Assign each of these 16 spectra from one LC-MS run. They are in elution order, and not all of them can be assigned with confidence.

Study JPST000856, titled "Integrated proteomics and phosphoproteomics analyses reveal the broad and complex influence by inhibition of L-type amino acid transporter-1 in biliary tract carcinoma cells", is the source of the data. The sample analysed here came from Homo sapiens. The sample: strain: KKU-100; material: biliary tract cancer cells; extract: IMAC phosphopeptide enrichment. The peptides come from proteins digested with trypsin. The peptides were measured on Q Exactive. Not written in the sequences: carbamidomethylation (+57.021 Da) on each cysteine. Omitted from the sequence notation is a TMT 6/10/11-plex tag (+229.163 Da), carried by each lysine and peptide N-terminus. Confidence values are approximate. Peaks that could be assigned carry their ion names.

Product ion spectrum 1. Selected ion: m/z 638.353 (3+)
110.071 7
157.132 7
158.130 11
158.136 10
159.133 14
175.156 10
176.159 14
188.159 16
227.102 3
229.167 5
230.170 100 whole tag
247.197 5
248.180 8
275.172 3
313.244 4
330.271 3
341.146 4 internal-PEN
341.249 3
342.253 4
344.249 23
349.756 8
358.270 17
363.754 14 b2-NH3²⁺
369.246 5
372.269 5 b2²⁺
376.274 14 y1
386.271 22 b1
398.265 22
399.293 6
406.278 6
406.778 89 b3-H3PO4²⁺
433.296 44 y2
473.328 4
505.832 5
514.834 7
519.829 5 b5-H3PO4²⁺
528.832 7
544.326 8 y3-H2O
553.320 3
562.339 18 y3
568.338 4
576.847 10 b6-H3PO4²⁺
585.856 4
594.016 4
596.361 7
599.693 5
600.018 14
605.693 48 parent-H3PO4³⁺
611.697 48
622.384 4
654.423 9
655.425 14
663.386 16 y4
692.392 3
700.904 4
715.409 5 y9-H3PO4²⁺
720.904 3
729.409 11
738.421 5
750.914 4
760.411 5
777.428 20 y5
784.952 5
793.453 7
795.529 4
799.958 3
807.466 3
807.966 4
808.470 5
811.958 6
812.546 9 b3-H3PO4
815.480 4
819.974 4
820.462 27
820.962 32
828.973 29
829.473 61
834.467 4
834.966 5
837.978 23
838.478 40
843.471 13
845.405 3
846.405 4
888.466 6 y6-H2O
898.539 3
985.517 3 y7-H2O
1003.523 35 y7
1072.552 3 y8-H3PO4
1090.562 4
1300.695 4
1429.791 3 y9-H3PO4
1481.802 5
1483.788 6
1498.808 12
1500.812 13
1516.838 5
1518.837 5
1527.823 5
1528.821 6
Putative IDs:
#1 RKS[Phospho]PENTEGK 0.99
Theoretical neutral mass: 1912.0388 Da; Precursor neutral mass: 1912.037 Da

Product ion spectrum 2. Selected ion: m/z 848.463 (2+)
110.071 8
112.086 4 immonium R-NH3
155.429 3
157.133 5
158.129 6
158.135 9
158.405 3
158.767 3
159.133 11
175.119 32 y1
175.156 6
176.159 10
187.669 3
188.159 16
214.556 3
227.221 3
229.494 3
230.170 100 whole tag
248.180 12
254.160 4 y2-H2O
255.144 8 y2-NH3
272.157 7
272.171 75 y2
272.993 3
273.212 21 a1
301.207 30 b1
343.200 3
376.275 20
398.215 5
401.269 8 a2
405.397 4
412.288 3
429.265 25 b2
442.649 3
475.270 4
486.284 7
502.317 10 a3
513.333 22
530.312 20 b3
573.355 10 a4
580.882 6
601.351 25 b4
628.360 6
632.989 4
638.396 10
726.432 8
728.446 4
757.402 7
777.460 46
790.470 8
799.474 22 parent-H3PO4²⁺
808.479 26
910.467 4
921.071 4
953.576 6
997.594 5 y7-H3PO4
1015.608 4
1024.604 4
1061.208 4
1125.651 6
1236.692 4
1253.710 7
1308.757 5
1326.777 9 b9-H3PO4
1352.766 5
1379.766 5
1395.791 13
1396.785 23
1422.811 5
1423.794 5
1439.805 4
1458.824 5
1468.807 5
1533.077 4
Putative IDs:
#1 AQTAPTKTS[Phospho]PR 0.85
#2 AQTAPT[Phospho]KTSPR 0.10
Theoretical neutral mass: 1694.9122 Da; Precursor neutral mass: 1694.911 Da

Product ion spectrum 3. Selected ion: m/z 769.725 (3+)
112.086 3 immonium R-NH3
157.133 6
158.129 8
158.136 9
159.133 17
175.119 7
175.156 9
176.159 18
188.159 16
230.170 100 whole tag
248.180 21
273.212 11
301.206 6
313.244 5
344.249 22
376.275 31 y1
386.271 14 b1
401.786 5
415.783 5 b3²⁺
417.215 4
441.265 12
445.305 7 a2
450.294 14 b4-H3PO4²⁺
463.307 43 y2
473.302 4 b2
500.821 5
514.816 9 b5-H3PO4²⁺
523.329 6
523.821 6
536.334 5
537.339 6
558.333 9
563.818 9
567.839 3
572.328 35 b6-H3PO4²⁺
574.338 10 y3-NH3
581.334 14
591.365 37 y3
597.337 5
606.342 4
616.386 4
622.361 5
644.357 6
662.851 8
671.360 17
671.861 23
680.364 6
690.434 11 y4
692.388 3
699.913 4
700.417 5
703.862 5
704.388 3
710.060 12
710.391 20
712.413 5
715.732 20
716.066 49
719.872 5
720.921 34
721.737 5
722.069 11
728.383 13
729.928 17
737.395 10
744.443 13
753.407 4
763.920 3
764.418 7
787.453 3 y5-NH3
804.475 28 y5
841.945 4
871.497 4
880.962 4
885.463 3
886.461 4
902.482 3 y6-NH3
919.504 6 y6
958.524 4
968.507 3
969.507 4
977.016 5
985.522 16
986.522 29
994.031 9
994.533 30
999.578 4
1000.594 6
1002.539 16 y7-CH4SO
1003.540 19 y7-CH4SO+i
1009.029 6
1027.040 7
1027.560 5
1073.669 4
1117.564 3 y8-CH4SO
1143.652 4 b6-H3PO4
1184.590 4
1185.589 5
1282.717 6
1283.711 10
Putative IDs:
#1 RSKS[Phospho]EDM[Oxidation]DNVQSK 0.99
Theoretical neutral mass: 2306.1546 Da; Precursor neutral mass: 2306.153 Da

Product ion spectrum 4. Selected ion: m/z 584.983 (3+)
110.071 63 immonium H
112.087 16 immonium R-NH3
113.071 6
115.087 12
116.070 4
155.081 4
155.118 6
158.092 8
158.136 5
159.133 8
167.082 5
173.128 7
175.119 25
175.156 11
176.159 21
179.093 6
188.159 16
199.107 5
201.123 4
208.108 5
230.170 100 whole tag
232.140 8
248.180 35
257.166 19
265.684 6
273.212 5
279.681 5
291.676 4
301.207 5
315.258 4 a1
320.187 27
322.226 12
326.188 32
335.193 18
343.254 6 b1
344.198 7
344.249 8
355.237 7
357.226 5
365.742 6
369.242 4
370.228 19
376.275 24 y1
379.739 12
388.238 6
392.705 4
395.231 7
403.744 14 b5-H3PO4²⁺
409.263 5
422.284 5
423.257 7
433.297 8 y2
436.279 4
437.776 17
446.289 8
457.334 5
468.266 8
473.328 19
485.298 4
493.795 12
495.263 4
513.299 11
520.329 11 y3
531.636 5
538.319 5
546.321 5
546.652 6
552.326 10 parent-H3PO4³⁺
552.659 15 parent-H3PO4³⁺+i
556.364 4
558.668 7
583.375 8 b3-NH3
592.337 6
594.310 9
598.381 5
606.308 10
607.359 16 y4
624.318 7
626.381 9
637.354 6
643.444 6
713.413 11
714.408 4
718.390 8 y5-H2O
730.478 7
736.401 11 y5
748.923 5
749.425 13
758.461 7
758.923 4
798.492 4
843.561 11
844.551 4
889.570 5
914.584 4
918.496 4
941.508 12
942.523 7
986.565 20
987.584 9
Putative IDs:
#1 LRTHS[Phospho]IESSGK 0.98
Theoretical neutral mass: 1751.9337 Da; Precursor neutral mass: 1751.927 Da

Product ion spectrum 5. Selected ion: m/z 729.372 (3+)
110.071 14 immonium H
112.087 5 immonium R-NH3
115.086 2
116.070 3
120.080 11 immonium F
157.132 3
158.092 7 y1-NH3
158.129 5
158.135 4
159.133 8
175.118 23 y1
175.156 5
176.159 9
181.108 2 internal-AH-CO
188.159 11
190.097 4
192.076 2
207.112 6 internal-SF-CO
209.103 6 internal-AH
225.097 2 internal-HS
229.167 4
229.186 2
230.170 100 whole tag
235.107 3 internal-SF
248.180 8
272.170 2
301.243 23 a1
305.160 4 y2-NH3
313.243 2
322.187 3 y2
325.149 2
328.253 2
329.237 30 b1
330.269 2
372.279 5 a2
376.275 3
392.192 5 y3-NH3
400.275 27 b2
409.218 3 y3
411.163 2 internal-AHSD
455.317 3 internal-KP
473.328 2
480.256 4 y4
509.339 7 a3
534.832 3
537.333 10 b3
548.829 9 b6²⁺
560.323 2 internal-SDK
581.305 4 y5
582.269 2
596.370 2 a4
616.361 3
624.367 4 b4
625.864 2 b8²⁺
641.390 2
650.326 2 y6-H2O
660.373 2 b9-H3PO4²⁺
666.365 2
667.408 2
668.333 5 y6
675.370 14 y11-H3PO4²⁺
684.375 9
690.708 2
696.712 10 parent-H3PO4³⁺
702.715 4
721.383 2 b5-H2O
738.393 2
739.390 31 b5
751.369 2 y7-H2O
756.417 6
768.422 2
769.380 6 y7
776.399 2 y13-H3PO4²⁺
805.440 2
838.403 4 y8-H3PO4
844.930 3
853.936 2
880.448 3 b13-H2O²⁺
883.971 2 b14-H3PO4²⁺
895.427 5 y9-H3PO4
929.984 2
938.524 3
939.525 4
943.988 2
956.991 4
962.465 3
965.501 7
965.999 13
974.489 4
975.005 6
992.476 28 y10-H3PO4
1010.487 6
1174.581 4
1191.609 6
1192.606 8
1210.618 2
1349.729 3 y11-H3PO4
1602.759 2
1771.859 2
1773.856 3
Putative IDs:
#1 VAHSDKPGS[Phospho]TSTASFR 0.98
Theoretical neutral mass: 2185.0934 Da; Precursor neutral mass: 2185.094 Da

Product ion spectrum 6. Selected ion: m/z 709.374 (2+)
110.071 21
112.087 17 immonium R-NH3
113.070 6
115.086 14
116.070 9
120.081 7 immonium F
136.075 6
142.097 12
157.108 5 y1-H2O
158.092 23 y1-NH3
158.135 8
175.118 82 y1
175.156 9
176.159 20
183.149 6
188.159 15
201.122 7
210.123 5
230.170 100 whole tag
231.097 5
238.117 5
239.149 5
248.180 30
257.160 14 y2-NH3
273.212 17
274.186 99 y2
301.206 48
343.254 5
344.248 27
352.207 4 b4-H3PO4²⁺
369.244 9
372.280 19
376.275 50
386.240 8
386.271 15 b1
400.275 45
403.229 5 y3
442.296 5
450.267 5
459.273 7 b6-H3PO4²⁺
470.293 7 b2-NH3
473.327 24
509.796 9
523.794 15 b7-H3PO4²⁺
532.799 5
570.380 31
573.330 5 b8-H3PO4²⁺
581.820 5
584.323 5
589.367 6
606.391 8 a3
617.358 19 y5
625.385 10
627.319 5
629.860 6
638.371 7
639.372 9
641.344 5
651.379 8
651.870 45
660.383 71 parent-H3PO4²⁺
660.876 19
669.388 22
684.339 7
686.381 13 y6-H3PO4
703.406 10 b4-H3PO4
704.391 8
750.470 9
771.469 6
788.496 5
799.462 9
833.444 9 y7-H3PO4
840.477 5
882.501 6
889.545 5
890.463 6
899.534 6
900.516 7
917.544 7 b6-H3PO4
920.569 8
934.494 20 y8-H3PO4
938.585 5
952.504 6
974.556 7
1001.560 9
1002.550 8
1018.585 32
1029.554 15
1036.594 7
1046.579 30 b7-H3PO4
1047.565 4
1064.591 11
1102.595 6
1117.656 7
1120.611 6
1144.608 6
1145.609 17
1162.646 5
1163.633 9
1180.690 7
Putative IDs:
#1 RTFS[Phospho]LTEVR 0.85
#2 RTFSLT[Phospho]EVR 0.15
Theoretical neutral mass: 1416.7329 Da; Precursor neutral mass: 1416.733 Da

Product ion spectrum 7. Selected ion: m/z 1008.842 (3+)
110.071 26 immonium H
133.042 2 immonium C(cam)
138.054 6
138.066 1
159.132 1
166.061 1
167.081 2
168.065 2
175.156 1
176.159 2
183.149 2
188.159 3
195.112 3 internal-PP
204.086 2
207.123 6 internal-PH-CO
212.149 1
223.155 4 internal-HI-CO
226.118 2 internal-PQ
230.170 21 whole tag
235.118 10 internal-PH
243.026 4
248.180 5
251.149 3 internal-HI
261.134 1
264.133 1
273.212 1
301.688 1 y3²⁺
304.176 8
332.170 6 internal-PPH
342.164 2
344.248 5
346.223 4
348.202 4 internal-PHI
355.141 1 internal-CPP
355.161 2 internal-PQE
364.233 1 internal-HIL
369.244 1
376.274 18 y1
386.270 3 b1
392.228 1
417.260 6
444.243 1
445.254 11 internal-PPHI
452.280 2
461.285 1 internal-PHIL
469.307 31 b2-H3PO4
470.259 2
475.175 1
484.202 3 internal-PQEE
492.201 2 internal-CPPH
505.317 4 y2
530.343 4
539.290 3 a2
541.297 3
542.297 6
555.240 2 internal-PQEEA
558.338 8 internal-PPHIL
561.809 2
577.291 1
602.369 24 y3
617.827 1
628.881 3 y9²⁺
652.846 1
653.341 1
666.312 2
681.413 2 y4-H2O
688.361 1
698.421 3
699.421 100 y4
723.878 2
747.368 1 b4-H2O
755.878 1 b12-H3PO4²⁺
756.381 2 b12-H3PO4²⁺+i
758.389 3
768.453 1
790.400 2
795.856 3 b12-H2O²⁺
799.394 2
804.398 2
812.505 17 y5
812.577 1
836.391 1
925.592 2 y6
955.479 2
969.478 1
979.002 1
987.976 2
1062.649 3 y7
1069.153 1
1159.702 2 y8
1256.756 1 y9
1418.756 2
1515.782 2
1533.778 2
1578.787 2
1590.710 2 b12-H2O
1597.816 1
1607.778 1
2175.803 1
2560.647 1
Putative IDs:
#1 RT[Phospho]PTM[Oxidation]PQEEAAACPPHILPPEK 0.95
Theoretical neutral mass: 3023.5016 Da; Precursor neutral mass: 3023.504 Da

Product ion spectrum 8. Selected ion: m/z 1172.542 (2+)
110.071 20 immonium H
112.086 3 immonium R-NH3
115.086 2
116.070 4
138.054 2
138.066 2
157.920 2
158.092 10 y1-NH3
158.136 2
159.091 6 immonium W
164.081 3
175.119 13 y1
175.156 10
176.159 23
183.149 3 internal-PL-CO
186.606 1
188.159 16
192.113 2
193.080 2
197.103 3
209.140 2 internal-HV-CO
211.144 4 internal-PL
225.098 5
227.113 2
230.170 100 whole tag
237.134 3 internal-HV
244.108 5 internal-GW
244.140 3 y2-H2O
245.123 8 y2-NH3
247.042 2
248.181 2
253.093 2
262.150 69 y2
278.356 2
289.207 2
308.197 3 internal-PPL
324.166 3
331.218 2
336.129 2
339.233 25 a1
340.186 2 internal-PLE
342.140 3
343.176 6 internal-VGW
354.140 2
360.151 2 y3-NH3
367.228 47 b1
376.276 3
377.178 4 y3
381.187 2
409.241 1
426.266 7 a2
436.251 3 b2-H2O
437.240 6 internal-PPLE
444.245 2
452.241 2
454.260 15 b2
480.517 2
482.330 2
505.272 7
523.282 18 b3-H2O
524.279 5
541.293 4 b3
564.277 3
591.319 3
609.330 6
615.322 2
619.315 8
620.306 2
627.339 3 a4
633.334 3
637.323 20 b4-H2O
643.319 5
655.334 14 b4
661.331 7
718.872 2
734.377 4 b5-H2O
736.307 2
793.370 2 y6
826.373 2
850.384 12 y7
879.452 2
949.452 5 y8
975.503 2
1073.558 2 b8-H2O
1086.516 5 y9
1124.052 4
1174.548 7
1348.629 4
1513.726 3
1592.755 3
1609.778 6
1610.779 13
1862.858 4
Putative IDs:
#1 HSSNPPLES[Phospho]HVGWVMDSR 0.60
#2 HSS[Phospho]NPPLESHVGWVMDSR 0.35
Precursor neutral mass: 2343.069 Da

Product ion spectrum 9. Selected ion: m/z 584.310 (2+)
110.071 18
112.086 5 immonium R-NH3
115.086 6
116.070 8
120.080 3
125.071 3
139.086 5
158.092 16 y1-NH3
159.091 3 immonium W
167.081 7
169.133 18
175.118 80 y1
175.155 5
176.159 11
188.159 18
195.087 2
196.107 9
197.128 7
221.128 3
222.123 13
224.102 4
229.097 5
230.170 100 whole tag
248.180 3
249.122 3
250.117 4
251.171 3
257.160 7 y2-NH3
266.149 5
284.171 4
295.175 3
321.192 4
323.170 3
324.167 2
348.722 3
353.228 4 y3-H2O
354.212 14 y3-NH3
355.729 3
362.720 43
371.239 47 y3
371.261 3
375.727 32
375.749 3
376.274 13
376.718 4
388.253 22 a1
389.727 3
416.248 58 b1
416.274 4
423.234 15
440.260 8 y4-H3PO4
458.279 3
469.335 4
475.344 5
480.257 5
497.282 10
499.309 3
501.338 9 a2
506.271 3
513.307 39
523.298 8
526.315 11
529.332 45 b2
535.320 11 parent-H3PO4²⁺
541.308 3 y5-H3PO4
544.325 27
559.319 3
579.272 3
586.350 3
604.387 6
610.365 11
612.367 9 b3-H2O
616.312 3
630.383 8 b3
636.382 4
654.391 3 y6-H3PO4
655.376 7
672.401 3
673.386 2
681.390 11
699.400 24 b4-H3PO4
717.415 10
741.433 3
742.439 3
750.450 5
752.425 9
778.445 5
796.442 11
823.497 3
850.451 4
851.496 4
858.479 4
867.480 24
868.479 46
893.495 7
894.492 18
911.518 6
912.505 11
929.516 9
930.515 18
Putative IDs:
#1 WLTS[Phospho]PVR 0.99
Theoretical neutral mass: 1166.6052 Da; Precursor neutral mass: 1166.605 Da

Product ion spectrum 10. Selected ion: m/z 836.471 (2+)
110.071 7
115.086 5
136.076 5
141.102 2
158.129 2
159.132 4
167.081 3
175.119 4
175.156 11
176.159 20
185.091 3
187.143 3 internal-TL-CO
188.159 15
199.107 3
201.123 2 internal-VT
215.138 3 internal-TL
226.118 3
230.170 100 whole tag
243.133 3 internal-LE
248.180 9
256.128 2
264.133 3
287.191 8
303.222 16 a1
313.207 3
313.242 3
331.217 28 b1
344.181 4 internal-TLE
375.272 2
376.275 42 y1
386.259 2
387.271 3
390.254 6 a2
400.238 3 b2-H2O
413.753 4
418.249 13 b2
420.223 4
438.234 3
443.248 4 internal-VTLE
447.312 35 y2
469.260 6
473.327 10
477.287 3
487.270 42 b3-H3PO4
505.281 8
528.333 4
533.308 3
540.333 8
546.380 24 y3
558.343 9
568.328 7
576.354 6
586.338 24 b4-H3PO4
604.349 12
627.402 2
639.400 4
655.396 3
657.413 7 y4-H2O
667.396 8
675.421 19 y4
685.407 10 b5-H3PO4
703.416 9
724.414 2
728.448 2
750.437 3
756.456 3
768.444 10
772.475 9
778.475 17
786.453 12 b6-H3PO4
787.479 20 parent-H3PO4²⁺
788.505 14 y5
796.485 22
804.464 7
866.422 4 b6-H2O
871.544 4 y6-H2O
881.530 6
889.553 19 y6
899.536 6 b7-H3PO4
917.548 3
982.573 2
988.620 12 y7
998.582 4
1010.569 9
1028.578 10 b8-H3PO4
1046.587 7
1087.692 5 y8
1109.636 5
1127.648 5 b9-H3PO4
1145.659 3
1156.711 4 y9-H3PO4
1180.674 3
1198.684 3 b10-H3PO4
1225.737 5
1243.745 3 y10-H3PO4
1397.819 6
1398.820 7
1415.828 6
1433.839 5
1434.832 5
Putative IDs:
#1 TSS[Phospho]VVTLEVAK 0.95
Theoretical neutral mass: 1670.9261 Da; Precursor neutral mass: 1670.927 Da

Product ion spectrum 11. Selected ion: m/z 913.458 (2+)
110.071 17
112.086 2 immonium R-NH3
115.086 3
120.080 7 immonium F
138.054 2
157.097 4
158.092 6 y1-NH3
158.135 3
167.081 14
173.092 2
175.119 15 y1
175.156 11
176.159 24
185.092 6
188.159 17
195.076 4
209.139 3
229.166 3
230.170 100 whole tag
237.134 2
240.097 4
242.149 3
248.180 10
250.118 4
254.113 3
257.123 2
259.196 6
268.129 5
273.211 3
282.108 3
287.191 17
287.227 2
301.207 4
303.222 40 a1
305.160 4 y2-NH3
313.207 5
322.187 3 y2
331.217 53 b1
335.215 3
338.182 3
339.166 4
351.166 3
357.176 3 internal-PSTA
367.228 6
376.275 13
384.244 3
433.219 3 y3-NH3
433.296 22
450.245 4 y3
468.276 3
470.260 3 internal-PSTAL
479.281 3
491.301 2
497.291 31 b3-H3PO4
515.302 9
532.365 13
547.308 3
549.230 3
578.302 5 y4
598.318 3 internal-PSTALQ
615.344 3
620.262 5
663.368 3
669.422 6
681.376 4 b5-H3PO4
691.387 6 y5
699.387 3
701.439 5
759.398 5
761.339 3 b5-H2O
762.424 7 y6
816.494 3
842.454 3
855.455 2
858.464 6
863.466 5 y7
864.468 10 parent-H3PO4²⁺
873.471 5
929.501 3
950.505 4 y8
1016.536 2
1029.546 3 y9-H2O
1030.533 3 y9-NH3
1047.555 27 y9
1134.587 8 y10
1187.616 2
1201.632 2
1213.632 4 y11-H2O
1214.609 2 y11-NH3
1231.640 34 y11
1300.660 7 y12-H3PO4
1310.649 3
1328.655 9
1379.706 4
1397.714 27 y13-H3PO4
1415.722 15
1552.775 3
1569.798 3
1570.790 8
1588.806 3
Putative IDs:
#1 TPS[Phospho]PSPSTALQQFR 0.95
Theoretical neutral mass: 1824.8974 Da; Precursor neutral mass: 1824.901 Da

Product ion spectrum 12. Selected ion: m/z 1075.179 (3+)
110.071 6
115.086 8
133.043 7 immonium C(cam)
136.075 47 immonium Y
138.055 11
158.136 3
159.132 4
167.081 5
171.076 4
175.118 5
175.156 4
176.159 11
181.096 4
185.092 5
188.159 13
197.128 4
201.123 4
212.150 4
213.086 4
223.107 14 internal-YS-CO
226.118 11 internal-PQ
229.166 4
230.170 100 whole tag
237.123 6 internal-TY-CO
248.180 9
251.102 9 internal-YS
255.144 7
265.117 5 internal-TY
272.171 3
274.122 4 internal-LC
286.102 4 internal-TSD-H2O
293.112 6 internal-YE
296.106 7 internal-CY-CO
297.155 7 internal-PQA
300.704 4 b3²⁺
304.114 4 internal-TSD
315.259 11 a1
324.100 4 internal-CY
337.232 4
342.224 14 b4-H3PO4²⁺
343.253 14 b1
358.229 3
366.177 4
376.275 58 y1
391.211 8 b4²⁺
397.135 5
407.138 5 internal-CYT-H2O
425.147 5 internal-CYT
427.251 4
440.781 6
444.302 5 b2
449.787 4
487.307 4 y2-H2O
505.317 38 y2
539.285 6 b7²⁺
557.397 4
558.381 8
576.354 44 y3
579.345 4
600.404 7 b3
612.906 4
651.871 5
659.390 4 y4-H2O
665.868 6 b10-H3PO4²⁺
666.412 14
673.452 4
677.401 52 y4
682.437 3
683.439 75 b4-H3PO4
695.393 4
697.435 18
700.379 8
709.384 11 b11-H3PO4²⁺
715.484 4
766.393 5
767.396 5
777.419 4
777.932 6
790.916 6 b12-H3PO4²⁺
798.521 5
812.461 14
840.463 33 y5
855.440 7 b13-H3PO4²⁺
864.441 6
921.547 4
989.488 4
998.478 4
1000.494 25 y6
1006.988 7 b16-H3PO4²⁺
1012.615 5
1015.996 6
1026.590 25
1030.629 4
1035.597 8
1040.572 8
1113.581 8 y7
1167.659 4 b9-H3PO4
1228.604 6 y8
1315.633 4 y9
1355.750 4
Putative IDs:
#1 ITRT[Phospho]PQASTYSYETSDLCYTAEK 0.99
Theoretical neutral mass: 3222.5198 Da; Precursor neutral mass: 3222.515 Da

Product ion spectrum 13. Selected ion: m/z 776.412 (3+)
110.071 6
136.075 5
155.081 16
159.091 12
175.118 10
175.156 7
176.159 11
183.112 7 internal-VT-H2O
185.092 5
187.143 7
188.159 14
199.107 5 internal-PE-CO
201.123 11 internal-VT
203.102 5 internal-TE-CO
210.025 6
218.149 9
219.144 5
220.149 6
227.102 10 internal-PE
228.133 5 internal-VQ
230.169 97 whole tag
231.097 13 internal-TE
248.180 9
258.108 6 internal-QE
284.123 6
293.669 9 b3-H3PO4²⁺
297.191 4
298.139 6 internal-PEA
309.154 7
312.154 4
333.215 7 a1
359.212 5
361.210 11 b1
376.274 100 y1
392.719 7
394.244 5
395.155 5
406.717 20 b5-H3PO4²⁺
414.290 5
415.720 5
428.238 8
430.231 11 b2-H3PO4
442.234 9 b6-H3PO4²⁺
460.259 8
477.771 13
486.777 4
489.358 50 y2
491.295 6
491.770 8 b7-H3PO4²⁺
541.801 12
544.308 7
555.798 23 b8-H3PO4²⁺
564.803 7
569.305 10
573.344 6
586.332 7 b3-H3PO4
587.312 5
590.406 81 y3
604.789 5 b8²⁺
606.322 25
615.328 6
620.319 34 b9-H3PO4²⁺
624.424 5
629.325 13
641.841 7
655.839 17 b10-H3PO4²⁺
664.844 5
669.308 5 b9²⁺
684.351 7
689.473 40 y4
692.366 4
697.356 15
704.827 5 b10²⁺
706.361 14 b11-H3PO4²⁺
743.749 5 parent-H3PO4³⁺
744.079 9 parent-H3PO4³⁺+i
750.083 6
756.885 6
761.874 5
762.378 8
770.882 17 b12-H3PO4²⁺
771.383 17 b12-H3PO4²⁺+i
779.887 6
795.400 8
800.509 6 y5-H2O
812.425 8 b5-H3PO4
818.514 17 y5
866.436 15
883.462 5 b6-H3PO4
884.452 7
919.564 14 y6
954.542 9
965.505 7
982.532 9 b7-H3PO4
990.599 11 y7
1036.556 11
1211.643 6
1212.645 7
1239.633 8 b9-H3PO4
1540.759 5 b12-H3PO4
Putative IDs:
#1 MS[Phospho]RPEAVQEATEVTLK 0.90
Theoretical neutral mass: 2326.2009 Da; Precursor neutral mass: 2326.214 Da

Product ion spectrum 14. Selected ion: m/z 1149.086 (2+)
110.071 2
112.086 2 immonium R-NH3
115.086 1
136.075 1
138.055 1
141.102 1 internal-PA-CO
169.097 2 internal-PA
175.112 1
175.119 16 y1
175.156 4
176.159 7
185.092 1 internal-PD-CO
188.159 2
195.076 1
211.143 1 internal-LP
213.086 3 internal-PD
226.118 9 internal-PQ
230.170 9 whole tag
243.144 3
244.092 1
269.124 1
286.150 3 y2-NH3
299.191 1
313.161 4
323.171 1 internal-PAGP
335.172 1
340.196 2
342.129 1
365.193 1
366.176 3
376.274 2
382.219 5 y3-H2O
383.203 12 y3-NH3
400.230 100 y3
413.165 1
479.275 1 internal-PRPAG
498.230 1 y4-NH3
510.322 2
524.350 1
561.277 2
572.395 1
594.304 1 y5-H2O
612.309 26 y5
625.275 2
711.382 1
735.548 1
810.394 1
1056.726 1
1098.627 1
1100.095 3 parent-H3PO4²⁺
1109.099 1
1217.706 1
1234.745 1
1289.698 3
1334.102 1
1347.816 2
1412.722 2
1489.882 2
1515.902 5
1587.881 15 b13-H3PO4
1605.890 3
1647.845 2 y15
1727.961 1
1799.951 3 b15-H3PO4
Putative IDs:
#1 S[Phospho]PRPAGPQLFLPDPDPQR 0.60
Precursor neutral mass: 2296.157 Da

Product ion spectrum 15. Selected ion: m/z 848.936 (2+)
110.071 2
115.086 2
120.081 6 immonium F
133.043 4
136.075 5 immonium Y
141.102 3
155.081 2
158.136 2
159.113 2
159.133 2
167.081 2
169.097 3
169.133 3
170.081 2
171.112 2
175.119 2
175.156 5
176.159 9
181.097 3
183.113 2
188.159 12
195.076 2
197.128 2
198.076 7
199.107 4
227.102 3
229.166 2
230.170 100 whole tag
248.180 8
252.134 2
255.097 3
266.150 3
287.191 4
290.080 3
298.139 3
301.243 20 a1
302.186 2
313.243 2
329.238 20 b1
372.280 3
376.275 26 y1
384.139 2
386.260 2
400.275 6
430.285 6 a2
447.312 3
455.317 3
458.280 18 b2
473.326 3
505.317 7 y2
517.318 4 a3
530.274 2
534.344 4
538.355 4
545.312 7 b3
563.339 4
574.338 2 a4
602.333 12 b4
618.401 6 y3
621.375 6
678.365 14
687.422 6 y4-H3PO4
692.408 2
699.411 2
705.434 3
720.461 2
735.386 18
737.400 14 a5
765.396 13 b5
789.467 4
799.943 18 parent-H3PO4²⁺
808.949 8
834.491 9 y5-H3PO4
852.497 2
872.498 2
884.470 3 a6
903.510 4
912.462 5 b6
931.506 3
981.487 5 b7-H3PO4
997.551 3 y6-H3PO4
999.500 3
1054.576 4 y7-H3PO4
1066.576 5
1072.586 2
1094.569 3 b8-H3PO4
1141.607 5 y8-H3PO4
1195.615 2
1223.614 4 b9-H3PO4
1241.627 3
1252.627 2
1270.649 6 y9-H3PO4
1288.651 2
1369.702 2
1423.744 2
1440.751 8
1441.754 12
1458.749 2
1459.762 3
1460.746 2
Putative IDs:
#1 VESGYFS[Phospho]LEK 0.99
Theoretical neutral mass: 1695.8526 Da; Precursor neutral mass: 1695.857 Da

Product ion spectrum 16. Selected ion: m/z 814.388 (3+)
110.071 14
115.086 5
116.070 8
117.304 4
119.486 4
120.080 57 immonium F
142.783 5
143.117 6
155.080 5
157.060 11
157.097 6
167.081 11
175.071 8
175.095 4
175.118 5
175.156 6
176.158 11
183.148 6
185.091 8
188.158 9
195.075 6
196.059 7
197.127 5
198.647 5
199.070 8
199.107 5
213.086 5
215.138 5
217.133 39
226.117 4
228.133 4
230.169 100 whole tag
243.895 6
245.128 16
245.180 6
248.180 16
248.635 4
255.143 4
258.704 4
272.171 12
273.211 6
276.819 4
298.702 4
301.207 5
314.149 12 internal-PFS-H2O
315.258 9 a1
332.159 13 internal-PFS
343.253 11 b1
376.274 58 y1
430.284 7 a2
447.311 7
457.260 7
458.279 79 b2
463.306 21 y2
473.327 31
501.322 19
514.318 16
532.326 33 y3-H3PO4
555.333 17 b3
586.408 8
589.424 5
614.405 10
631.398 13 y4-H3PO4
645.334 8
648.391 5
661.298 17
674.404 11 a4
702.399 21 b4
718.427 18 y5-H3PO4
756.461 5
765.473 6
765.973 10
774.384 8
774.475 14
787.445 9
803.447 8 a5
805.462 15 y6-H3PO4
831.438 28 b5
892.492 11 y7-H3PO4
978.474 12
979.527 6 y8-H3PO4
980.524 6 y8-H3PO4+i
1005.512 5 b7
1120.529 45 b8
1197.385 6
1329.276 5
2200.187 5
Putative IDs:
#1 LDPFESSDPFSSSSVS[Phospho]SK 0.95
Theoretical neutral mass: 2440.1453 Da; Precursor neutral mass: 2440.142 Da